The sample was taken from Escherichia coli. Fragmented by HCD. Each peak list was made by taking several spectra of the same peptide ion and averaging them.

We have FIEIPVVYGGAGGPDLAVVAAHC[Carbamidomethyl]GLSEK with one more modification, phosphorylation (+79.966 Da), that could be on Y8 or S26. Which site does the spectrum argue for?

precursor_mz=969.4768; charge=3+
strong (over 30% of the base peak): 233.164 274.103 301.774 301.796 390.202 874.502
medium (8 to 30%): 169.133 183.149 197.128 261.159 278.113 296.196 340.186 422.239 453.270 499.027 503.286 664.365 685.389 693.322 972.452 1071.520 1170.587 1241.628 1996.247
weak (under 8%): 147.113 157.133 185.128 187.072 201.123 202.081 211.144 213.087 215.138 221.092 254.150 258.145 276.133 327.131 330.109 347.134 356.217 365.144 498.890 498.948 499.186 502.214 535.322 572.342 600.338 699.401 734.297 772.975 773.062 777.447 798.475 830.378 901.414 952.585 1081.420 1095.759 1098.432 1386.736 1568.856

Assigned site Y8: FIEIPVVY[Phospho]GGAGGPDLAVVAAHC[Carbamidomethyl]GLSEK. It is Y8, and not S26, that fits y9 at 972.452, y10 at 1071.520 and y12 at 1241.628.

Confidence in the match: 99%
Annotation:
147.113,y1
693.322,y6
830.378,y7
901.414,y8
972.452,y9
1071.520,y10
1170.587,y11
1241.628,y12
261.159,b2
390.202,b3
503.286,b4
600.338,b5
699.401,b6
798.475,b7
258.145,y2-H2O
233.164,a2
572.342,a5
296.196,internal PVV
327.131,internal GGPD
340.186,internal EIP
356.217,internal IEI
453.270,internal IEIP